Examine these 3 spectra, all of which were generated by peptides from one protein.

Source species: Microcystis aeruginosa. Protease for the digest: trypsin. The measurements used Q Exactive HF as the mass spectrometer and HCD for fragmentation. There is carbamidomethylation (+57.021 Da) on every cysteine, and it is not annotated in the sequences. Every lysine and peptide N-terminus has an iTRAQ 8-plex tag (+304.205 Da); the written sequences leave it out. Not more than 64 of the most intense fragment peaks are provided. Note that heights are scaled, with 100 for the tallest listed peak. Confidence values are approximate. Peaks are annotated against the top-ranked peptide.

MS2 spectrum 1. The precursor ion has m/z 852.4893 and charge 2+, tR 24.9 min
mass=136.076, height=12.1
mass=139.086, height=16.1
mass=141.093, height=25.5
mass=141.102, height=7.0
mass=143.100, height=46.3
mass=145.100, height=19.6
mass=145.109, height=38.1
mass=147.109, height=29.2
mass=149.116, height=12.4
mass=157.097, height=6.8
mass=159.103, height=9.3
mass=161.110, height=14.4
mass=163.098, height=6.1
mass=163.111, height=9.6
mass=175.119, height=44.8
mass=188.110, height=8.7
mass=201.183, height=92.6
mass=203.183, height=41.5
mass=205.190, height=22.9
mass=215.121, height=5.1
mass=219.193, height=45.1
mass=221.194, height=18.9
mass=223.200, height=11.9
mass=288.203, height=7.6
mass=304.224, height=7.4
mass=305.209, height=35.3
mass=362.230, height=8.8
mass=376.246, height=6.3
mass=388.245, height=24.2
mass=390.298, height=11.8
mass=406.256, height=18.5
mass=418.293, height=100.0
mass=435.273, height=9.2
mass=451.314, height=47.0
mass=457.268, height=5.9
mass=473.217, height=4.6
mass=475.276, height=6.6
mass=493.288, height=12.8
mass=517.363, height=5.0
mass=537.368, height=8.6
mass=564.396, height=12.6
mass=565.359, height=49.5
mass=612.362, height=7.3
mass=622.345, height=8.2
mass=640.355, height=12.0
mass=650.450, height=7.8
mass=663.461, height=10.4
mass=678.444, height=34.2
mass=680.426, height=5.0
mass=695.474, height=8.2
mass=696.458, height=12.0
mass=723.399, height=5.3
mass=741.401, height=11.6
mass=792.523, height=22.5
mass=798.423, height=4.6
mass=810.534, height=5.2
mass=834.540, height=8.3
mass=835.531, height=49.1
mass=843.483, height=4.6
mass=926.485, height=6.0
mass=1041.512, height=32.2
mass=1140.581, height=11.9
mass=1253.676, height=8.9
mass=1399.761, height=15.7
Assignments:
451.31 → y1
564.40 → y2
663.46 → y3
406.26 → b1
493.29 → b2
640.36 → b3
741.40 → b4
798.42 → b5
926.49 → b6
1041.51 → b7
1140.58 → b8
475.28 → b2-H2O
622.35 → b3-H2O
723.40 → b4-H2O
612.36 → a3
843.48 → prec-H2O++
305.21 → intact tag
Hits:
1. TSFTGQDVLK (near certain)

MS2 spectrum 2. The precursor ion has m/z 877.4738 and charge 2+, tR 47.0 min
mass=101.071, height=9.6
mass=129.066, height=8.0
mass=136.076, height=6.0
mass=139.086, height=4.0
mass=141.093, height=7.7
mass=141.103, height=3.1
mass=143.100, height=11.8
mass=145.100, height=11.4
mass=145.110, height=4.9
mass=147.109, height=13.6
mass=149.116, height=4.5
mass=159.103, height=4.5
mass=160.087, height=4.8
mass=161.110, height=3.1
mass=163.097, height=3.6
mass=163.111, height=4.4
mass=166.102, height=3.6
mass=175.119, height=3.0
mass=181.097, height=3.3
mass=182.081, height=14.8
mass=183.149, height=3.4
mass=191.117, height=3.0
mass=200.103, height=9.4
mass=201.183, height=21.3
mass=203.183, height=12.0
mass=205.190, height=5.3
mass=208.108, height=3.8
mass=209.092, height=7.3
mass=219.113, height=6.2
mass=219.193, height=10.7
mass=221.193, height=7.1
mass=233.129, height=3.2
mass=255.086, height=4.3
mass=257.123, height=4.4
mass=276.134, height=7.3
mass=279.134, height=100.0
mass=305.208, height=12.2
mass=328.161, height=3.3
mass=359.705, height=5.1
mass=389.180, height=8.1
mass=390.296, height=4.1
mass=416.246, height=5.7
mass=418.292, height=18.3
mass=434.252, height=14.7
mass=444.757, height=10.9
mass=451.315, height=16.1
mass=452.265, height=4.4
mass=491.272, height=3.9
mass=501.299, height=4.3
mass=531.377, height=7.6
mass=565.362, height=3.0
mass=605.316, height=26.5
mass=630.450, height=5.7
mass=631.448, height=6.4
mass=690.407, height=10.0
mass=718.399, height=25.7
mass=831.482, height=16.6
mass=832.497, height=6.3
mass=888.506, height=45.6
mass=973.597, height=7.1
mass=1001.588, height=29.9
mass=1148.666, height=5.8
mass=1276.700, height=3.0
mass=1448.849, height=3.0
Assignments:
182.08 → y1
279.13 → y2
434.25 → b1
491.27 → b2
605.32 → b3
718.40 → b4
831.48 → b5
888.51 → b6
1001.59 → b7
1148.67 → b8
1276.70 → b10
389.18 → y3-H2O
690.41 → a4
973.60 → a7
129.07 → internal AG
191.12 → internal FA-CO
200.10 → internal AQ
219.11 → internal FA
257.12 → internal GAQ
276.13 → internal FAG
328.16 → internal AGAQ
101.07 → immonium Q
136.08 → immonium Y
305.21 → intact tag
Hits:
1. EGNILGLFAGAQPY (near certain)

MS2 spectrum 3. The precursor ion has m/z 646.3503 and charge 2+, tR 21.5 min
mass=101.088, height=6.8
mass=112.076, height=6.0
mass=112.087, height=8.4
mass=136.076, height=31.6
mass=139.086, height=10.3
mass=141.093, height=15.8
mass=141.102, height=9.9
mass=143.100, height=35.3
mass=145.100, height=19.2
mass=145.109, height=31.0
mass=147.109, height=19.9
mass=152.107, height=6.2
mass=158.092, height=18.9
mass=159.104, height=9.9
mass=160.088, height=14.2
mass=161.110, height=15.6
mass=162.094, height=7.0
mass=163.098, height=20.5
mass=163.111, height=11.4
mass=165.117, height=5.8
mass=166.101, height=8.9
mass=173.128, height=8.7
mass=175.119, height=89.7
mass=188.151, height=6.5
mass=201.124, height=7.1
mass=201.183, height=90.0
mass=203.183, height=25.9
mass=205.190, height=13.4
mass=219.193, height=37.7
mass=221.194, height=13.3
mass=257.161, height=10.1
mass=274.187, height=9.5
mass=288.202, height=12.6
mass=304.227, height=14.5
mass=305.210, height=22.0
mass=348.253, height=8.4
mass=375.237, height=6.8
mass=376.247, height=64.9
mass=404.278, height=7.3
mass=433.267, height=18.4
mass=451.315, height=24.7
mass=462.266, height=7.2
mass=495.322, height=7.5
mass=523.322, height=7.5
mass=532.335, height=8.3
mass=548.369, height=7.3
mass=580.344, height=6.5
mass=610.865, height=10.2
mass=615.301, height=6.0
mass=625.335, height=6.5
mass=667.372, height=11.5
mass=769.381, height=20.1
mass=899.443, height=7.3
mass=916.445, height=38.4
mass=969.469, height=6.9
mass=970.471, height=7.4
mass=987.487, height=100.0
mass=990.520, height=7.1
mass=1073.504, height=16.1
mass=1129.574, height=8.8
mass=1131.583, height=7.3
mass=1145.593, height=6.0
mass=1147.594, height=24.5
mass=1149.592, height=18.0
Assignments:
175.12 → y1
274.19 → y2
375.24 → y3
462.27 → y4
625.34 → y5
769.38 → y7
916.45 → y8
376.25 → b1
523.32 → b2
580.34 → b3
667.37 → b4
158.09 → y1-NH3
257.16 → y2-NH3
899.44 → b6-H2O
348.25 → a1
495.32 → a2
112.09 → immonium R-NH3
136.08 → immonium Y
Hits:
1. AFGSYSTVR (near certain)

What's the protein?
Porin type major outer membrane protein (MAE_06090, B0JPC0).

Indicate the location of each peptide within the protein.
TSFTGQDVLK (229-238), AFGSYSTVR (506-514), EGNILGLFAGAQPY (538-551).

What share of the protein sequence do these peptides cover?
They cover 33 of 616 residues (5%).